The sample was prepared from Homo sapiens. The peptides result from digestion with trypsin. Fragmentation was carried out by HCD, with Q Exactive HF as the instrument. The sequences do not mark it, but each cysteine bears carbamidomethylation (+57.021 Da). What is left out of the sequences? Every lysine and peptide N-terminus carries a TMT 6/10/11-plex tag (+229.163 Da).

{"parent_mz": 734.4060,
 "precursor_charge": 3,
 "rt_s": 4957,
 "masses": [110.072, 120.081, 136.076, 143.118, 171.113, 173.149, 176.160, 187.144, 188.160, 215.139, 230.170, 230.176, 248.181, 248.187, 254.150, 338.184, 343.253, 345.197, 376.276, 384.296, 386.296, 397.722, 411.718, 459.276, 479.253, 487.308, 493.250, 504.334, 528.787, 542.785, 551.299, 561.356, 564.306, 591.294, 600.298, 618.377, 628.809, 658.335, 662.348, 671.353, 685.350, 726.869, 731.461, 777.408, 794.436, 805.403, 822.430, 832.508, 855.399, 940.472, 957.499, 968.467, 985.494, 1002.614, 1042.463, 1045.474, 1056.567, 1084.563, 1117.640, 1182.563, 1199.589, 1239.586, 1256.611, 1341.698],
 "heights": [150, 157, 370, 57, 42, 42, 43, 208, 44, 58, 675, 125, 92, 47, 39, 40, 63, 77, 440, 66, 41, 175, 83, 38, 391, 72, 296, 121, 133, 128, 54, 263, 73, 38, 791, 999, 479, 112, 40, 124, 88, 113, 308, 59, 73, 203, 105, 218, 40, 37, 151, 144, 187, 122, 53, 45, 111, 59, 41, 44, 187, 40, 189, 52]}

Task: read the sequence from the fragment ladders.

Given a precursor m/z of 734.4060 and a charge of 3+, the neutral mass equals 2200.196 Da.

y series from the C-terminal end, starting value H2O + H+ (19.018):
y1 376.276: +357.258 = K(+229.16)
y2 504.334: +128.058 = Q
y3 561.356: +57.022 = G
y4 618.377: +57.021 = G
y5 731.461: +113.084 = L/I
y6 832.508: +101.047 = T
y8 1002.614: +170.106 = maybe A + V, or G + L/I; order not shown
y9 1117.640: +115.026 = perhaps D
Last y ion to MH+: 1083.56 = a gap that this step does not resolve

b series | from N-terminus | start H+ (1.007):
b1 345.197: +344.190 = D with the terminal +229.16
b ion 822.430: +477.233 = a gap that this step does not resolve
b ion 985.494: +163.064 = Y
b ion 1084.563: +99.069 = V
b ion 1199.589: +115.026 = perhaps D
b ion 1256.611: +57.022 = G

Across the two ladders, b 1256.611 to the complement of y 832.508: 113.09 = L/I

The steps fix D[gap 477.233]YV[gap 115.026]GLTLGGQK, where a mass stands for residues that they leave open. L stands for leucine or isoleucine, which have the same mass.

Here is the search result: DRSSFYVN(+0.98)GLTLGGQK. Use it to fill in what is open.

RSSF accounts for the 477.233 gap (calc. 477.234).
N(+0.98) accounts for the 115.026 gap (calc. 115.027).
Calculated mass 2200.189 Da; observed 2200.196 Da.

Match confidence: very high, 99%
Labelled peaks: F immonium = 120.081, Y immonium = 136.076, int(GL-CO) = 143.118, int(GL) = 171.113, int(LT-CO) = 187.144, int(LT) = 215.139, whole tag = 230.170, b4++ = 338.184, b1+ = 345.197, y1+ = 376.276, b5++ = 411.718, y2-NH3+ = 487.308, b6++ = 493.250, y2+ = 504.334, b7++ = 542.785, y3+ = 561.356, b8-H2O++ = 591.294, b8++ = 600.298, y4+ = 618.377, b9++ = 628.809, b4-NH3+ = 658.335, b10++ = 685.350, b11-H2O++ = 726.869, y5+ = 731.461, a5+ = 794.436, b5-NH3+ = 805.403, b5+ = 822.430, y6+ = 832.508, a6+ = 957.499, b6-NH3+ = 968.467, b6+ = 985.494, y8+ = 1002.614, a7+ = 1056.567, b7+ = 1084.563, y9+ = 1117.640, b8-NH3+ = 1182.563, b8+ = 1199.589, b9-NH3+ = 1239.586, b9+ = 1256.611